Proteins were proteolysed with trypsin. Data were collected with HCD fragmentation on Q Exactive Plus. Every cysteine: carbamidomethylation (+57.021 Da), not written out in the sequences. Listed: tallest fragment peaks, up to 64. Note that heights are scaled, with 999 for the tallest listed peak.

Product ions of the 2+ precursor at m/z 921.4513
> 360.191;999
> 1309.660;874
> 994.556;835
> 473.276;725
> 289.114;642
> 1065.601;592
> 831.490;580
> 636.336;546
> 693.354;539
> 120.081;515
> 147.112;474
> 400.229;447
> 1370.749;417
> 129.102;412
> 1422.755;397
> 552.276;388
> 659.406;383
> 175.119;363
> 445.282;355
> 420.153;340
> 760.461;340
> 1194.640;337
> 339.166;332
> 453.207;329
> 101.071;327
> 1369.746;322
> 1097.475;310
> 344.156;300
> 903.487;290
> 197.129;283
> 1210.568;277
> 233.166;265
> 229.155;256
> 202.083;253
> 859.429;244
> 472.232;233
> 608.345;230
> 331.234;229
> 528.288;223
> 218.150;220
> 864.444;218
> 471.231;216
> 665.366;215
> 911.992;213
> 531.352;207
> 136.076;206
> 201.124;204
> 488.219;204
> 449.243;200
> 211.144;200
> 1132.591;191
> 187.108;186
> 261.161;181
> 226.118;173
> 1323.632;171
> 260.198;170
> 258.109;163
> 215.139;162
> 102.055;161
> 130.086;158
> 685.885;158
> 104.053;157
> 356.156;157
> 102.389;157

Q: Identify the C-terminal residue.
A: That is lysine (K).

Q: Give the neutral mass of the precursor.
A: Neutral mass: 1840.888 Da; formula: (m/z − 1.00728) × 2.

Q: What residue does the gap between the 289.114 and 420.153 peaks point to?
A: The observed gap, 131.039, agrees with the residue mass of methionine (M), 131.040.

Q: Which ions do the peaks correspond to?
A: y1 +K (147.11), y2 +A (218.15), y3 +L (331.23), y5 +TV (531.35), y7 +GA (659.41), y8 +T (760.46), y9 +A (831.49), y10 +Y (994.56), y11 +A (1065.60), y12 +E (1194.64), y13 +D (1309.66), y14 +L (1422.76), b3 +SSN (289.11), b4 +M (420.15), y1-H2O (129.10), y1-NH3 (130.09), y2-NH3 (201.12), E immonium (102.06), M immonium (104.05), Y immonium (136.08)

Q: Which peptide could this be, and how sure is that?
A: SSNMLDEAYATGATVLAK (confidence 99%)

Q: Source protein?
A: Membrin (AXG93_461s1170, A0A176VGS3), residues 148 to 165.

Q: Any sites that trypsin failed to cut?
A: Count: 0.

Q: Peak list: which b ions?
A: b3 and b4.